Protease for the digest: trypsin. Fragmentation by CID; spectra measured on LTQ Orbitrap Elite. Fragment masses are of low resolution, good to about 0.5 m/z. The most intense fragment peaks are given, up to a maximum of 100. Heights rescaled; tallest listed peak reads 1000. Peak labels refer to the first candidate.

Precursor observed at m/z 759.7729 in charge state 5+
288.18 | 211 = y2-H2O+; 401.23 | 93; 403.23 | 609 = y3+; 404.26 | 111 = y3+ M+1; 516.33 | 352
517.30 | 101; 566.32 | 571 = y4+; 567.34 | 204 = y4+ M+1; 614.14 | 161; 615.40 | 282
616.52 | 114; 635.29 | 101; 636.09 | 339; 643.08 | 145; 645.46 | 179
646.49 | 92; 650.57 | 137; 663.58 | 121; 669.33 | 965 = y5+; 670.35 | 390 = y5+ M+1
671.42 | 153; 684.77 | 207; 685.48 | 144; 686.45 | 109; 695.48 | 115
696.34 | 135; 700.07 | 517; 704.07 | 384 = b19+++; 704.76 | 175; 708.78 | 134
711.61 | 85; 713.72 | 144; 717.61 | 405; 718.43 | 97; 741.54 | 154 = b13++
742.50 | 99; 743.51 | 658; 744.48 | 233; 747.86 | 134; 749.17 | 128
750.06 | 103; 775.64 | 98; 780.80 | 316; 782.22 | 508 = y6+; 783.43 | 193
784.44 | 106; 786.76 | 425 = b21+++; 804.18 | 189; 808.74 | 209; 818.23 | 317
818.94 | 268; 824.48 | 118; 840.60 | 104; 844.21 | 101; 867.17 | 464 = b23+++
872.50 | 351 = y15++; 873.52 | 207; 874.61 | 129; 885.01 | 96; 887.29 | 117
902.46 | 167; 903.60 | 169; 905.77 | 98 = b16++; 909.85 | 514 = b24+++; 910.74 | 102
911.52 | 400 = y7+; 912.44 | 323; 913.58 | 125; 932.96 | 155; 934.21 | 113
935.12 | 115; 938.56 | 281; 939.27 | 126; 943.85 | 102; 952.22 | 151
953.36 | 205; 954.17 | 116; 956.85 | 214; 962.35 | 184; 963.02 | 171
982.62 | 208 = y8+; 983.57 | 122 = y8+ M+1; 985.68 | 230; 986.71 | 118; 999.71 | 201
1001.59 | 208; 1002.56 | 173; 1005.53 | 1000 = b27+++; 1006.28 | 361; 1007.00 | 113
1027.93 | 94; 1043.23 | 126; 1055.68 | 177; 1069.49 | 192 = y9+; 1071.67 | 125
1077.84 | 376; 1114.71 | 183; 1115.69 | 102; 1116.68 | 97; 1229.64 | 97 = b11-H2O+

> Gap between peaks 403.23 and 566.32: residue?
Peak-to-peak difference 163.09; matches tyrosine (Y), residue mass 163.06.

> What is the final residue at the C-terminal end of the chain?
Arginine, R.

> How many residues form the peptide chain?
Its length is 33 residues.

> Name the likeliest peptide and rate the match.
GLIYNEVHLHAPHAEQLEGFTLQQSAELCYPMR (very high, 99%)

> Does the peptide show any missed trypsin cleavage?
Missed sites: 0.

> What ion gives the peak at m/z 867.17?
At m/z 867.17: b23+++, corresponding to the first 23 residues (GLIYNEVHLHAPHAEQLEGFTLQ), charge 3+.